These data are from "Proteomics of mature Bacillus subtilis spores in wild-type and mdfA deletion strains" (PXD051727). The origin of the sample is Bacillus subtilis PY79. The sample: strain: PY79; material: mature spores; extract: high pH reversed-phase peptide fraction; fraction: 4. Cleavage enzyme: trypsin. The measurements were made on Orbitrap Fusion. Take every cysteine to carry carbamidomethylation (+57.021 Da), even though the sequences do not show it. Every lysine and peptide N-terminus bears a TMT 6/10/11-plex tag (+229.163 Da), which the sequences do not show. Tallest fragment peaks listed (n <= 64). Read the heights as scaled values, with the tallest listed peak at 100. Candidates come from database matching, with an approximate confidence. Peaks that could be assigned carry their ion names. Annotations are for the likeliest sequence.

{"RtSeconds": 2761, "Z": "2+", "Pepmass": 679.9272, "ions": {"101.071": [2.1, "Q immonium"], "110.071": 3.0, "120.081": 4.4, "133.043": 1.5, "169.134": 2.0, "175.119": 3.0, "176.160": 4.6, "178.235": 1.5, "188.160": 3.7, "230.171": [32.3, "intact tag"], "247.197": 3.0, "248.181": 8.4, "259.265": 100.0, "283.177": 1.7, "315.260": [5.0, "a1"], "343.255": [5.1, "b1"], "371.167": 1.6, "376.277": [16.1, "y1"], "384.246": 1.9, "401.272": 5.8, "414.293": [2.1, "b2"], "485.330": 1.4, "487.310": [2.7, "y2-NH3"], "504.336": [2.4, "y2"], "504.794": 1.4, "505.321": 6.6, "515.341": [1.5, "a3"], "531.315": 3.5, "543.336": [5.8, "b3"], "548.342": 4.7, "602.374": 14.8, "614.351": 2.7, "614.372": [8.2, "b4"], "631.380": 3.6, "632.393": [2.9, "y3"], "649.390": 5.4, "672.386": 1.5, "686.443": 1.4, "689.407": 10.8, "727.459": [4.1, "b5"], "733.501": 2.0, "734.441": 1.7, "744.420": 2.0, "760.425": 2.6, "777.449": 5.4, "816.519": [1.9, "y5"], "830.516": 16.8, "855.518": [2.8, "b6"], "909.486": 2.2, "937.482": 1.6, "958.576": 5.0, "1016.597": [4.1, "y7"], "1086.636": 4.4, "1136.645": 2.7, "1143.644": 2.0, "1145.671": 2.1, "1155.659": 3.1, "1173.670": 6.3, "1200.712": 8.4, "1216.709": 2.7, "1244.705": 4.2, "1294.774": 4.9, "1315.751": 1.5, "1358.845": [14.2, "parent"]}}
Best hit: IAEAIQQK
Probability: 0.99
Elemental formula: C55[13C]8H109N13[15N]2O17; Share of listed intensity explained: 28%; Bonds covered: 7 of 7; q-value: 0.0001; Species: Bacillus subtilis; Precursor neutral mass: 1357.840 Da; Order not shown by the fragments: none